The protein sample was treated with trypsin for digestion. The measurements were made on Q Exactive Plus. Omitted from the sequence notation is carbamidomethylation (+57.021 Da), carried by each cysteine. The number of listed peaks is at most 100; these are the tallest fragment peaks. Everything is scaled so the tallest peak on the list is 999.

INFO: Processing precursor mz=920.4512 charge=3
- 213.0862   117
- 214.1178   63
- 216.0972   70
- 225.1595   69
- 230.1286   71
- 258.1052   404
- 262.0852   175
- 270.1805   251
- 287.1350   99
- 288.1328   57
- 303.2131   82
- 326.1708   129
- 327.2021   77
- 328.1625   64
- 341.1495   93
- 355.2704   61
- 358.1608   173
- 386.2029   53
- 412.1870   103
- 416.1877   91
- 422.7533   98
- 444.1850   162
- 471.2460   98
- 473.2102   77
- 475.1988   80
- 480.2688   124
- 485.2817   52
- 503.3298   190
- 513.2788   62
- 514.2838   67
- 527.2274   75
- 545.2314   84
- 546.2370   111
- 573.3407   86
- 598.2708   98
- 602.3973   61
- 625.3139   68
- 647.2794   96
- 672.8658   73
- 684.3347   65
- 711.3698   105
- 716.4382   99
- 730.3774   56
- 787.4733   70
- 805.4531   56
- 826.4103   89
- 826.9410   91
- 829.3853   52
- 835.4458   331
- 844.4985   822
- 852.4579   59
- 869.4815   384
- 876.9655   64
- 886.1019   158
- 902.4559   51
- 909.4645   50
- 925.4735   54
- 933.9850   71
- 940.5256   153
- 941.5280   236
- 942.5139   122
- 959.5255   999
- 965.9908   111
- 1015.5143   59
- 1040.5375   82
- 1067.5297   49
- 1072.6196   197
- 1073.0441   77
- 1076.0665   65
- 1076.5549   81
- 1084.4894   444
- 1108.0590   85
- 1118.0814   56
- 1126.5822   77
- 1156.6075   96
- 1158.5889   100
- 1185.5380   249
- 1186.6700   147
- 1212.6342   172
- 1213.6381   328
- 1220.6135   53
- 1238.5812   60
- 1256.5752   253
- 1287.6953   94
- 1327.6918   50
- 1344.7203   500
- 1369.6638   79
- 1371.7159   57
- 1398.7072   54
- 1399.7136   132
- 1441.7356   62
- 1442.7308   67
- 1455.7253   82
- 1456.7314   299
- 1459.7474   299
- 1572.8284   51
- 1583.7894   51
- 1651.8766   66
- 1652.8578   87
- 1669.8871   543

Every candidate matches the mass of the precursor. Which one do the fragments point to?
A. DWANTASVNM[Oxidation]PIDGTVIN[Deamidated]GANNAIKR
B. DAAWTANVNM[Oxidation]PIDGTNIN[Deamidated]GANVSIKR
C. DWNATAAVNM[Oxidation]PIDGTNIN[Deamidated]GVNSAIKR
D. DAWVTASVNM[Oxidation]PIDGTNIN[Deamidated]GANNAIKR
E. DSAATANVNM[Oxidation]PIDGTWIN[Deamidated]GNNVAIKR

Answer B: DAAWTANVNM[Oxidation]PIDGTNIN[Deamidated]GANVSIKR. Matched fragment ions of the b and y series: 1 for A, 27 for B, 19 for C, 1 for D and 2 for E.

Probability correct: 99%
Matched peaks:
ion	m/z
y9	959.5255
y8	844.4985
y16	1669.8871
y13	1344.7203
b3	258.1052
y16 2+	835.4458
y14	1459.7474
y9-H2O	941.5280
y10	1072.6196
y4	503.3298
int. NM[Oxidation]	262.0852
b4	444.1850
y11	1186.6700
int. PID	326.1708
y9 2+	480.2688
y9-NH3	942.5139
y18 2+	965.9908
y22 2+	1158.5889
int. TAN	287.1350
y6	716.4382
b6-H2O	598.2708
y8 2+	422.7533
y12	1287.6953
y16-NH3 2+	826.9410
y16-NH3	1652.8578
y21 2+	1108.0590
b5	545.2314
y2	303.2131
int. NVNM[Oxidation]	475.1988
int. WTAN	473.2102
y22-CH4SO 2+	1126.5822
b5-H2O	527.2274
y13 2+	672.8658
y18-CH4SO 2+	933.9850
int. TN	216.0972
y7	787.4733
y14-NH3	1442.7308
y16-H2O	1651.8766
y21-CH4SO 2+	1076.0665
int. NVN	328.1625
int. NV	214.1178
y14-H2O	1441.7356
y5	602.3973
y19 2+	1015.5143
int. WT	288.1328
y14 2+	730.3774
int. TANV	386.2029
b8	829.3853
y15	1572.8284
y13-NH3	1327.6918